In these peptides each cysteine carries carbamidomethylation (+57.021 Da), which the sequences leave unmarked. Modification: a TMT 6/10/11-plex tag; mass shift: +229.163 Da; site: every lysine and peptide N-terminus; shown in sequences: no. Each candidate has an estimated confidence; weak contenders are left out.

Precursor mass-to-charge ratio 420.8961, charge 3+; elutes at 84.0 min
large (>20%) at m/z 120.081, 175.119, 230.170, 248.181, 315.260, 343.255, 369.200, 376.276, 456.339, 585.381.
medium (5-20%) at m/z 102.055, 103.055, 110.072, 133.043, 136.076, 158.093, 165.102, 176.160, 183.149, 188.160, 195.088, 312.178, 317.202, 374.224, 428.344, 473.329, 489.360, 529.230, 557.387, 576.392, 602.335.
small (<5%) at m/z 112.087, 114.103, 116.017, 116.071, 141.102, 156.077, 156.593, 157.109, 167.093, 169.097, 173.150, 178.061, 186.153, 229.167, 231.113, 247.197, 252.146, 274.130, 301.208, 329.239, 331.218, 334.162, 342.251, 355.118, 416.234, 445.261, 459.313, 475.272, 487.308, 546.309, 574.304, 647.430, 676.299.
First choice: LLEFCGHR
Est. probability: 99%
Explained intensity: 68%
Backbone bonds with an ion: 7 of 7
Protein's organism: Emiliania huxleyi
Observed mass: 1259.666 Da
Order not fixed by the main ion series: none
Labelled peaks: 102.06: E immonium | 110.07: H immonium | 112.09: R-NH3 immonium | 120.08: F immonium | 133.04: C(cam) immonium | 156.59: y2++ | 157.11: y1-H2O | 158.09: y1-NH3 | 167.09: int GH-CO | 175.12: y1 | 195.09: int GH | 230.17: cleaved tag | 312.18: y2 | 315.26: a1 | 343.26: b1 | 355.12: int CGH | 369.20: y3 | 428.34: a2 | 456.34: b2 | 529.23: y4 | 557.39: a3 | 585.38: b3 | 676.30: y5

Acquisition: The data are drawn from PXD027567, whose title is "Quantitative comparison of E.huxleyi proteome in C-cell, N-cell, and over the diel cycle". The sample was taken from Emiliania huxleyi. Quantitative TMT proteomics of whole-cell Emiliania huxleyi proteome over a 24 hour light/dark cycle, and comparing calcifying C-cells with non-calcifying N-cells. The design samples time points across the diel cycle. Protease: trypsin. MS2 spectra: HCD, acquired on Q Exactive HF.